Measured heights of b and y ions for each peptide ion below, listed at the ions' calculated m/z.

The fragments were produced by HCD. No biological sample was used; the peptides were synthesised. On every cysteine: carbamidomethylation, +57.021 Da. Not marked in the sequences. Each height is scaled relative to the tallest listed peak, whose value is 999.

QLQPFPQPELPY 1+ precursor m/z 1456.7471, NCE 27
242.150 13 b(2)
279.134 106 y(2)
370.208 108 b(3)
392.218 48 y(3)
467.261 36 b(4)
614.330 160 b(5)
618.313 582 y(5)
711.382 98 b(6)
746.372 20 y(6)
839.441 413 b(7)
843.425 999 y(7)
936.494 21 b(8)
990.493 46 y(8)
1065.536 138 b(9)
1087.546 987 y(9)
1178.620 525 b(10)
1215.604 129 y(10)
1275.673 26 b(11)

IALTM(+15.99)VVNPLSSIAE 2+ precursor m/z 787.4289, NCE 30
148.060 725 y(1)
185.128 204 b(2)
219.098 767 y(2)
298.213 103 b(3)
619.330 84 y(6)
645.364 108 b(6)
716.383 122 y(7)
744.432 283 b(7)
858.475 999 b(8)
1068.612 88 b(10)

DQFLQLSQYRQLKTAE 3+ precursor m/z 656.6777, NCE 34
148.060 146 y(1)
219.098 68 y(2)
244.093 999 b(2)
320.145 44 y(3)
391.161 257 b(3)
423.246 11 y(7)++
448.240 116 y(4)
504.245 23 b(4)
504.777 26 y(8)++
561.324 20 y(5)
568.807 32 y(9)++
612.323 158 y(10)++
668.865 171 y(11)++
732.894 192 y(12)++
760.896 58 b(12)++
789.436 193 y(13)++
845.484 51 y(7)
862.970 129 y(14)++
1008.547 54 y(8)
1136.606 43 y(9)
1223.638 119 y(10)
1336.722 66 y(11)

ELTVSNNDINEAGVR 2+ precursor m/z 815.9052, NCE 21
175.119 162 y(1)
243.134 143 b(2)
274.187 42 y(2)
331.209 282 y(3)
344.182 317 b(3)
402.246 246 y(4)
443.250 187 b(4)
530.282 76 b(5)
531.289 127 y(5)
551.268 16 y(10)++
594.784 167 y(11)++
644.318 238 y(12)++
644.325 238 b(6)
645.331 376 y(6)
694.842 533 y(13)++
751.384 34 y(14)++
758.416 147 y(7)
873.442 202 y(8)
986.479 38 b(9)
987.485 222 y(9)
1100.522 18 b(10)
1101.528 295 y(10)
1188.560 999 y(11)
1229.564 36 b(11)
1287.629 155 y(12)
1300.602 27 b(12)
1357.623 7 b(13)
1388.676 78 y(13)
1456.691 22 b(14)

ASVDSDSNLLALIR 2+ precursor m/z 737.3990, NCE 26
159.076 185 b(2)
175.119 262 y(1)
258.145 43 b(3)
288.203 292 y(2)
373.172 256 b(4)
401.287 375 y(3)
460.204 53 b(5)
472.324 490 y(4)
551.317 31 y(10)++
575.231 73 b(6)
585.408 558 y(5)
608.830 63 y(11)++
658.364 233 y(12)++
662.263 41 b(7)
698.492 376 y(6)
701.880 41 y(13)++
776.306 33 b(8)
812.535 288 y(7)
889.390 120 b(9)
899.567 505 y(8)
1014.594 432 y(9)
1073.511 33 b(11)
1101.626 673 y(10)
1216.653 999 y(11)
1315.722 98 y(12)

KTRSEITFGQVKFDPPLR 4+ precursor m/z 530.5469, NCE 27
175.119 88 y(1)
241.658 73 y(4)++
288.203 40 y(2)
301.666 28 b(5)++
358.208 79 b(6)++
372.706 18 y(6)++
385.256 37 y(3)
386.221 17 y(10)+++
408.732 113 b(7)++
435.243 32 y(11)+++
436.753 37 y(7)++
468.926 27 y(12)+++
482.309 999 y(4)
486.287 30 y(8)++
508.284 91 b(13)+++
510.777 54 b(9)++
546.626 556 b(14)+++
550.317 29 y(9)++
574.807 140 b(10)++
578.827 190 y(10)++
578.977 19 b(15)+++
597.336 65 y(5)
602.326 77 b(5)
611.328 32 b(16)+++
624.341 126 b(11)++
652.362 165 y(11)++
664.362 152 y(17)+++
702.885 121 y(12)++
715.410 62 b(6)
744.404 126 y(6)
759.427 34 y(13)++
816.457 33 b(7)
872.499 23 y(7)

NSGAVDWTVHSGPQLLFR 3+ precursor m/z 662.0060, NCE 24
202.082 349 b(2)
259.104 204 b(3)
330.141 199 b(4)
527.793 136 y(9)++
627.851 158 y(11)++
720.891 413 y(12)++
778.404 927 y(13)++
827.939 807 y(14)++
863.457 313 y(15)++
891.968 999 y(16)++
917.520 155 y(8)
935.484 243 y(17)++
1054.579 107 y(9)

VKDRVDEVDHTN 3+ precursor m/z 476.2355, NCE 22
133.061 95 y(1)
228.171 69 b(2)
234.108 146 y(2)
299.687 28 b(5)++
343.198 17 b(3)
357.201 142 b(6)++
371.167 15 y(3)
421.722 47 b(7)++
486.194 39 y(4)
528.770 44 b(9)++
542.755 34 y(9)++
585.263 28 y(5)
597.299 352 b(10)++
600.268 999 y(10)++
647.823 200 b(11)++
664.315 546 y(11)++
714.305 79 y(6)
829.332 24 y(7)
1056.532 27 b(9)

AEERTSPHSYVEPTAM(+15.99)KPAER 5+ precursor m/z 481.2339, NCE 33
175.119 136 y(1)
201.087 58 b(2)
236.629 112 y(4)++
294.143 11 b(5)++
300.677 53 y(5)++
304.162 33 y(2)
332.490 21 b(9)+++
337.659 15 b(6)++
339.511 275 y(9)+++
374.195 110 y(6)++
375.199 114 y(3)
386.185 28 b(7)++
386.844 23 b(10)+++
409.713 244 y(7)++
419.867 7 b(11)+++
454.715 439 b(8)++
460.237 284 y(8)++
472.251 999 y(4)
486.231 20 b(4)
498.231 893 b(9)++
508.763 517 y(9)++
573.285 16 y(10)++
579.762 527 b(10)++
587.278 21 b(5)
600.346 211 y(5)
629.297 350 b(11)++
674.310 105 b(6)
693.818 189 b(12)++
747.382 57 y(6)
771.363 13 b(7)
818.419 50 y(7)
908.422 45 b(8)
908.438 45 y(16)++
919.467 17 y(8)
995.454 18 b(9)
1158.517 11 b(10)

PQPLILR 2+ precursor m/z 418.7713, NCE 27
175.119 27 y(1)
226.119 331 b(2)
257.689 1 y(4)++
288.203 21 y(2)
306.216 48 y(5)++
370.245 2 y(6)++
401.287 20 y(3)
436.255 3 b(4)
514.371 20 y(4)
549.340 1 b(5)
611.424 999 y(5)
739.482 40 y(6)